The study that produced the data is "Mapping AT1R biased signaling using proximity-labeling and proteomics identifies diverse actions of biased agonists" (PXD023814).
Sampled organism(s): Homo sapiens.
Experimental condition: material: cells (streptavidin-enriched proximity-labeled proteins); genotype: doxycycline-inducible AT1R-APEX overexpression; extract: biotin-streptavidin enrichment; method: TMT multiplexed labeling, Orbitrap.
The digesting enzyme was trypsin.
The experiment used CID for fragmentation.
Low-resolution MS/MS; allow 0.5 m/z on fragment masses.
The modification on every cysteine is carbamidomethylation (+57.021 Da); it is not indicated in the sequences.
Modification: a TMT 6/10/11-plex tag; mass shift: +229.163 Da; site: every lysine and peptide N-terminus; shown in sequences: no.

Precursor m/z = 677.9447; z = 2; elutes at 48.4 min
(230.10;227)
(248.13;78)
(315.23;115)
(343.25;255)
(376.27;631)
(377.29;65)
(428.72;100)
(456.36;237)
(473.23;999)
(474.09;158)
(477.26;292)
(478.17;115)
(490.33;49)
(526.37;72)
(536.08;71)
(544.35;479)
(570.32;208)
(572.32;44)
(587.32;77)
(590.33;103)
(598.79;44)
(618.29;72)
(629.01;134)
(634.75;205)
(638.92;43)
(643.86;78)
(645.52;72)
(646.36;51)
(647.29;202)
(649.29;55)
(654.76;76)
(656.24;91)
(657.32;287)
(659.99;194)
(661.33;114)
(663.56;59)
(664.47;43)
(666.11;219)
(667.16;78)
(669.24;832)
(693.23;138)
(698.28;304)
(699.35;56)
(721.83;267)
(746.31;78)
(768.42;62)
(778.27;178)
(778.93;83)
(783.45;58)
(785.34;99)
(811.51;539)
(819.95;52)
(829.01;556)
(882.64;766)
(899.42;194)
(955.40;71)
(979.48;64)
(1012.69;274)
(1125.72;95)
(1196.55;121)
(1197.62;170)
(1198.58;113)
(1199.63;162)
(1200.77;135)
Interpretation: LLNQIAPK
Assignment confidence: 99%
Other contenders: n/a
Mods: only the fixed ones; Elemental formula: C57[13C]8H113N13[15N]2O15; Precursor mass error: -0.1 ppm; Share of listed intensity explained: 56%
Matched peaks: 473.23 = y2, 669.24 = p-H2O 2+, 882.64 = b6, 376.27 = y1, 811.51 = b5, 544.35 = y3, 698.28 = b4, 657.32 = y4, 1012.69 = y7, 343.25 = b1, 456.36 = b2, 570.32 = b3, 899.42 = y6, 474.09 = y2 13C, 315.23 = a1, 785.34 = y5, 526.37 = y3-H2O, 377.29 = y1 13C, 979.48 = b7, 768.42 = y5-NH3, 783.45 = a5, 699.35 = b4 13C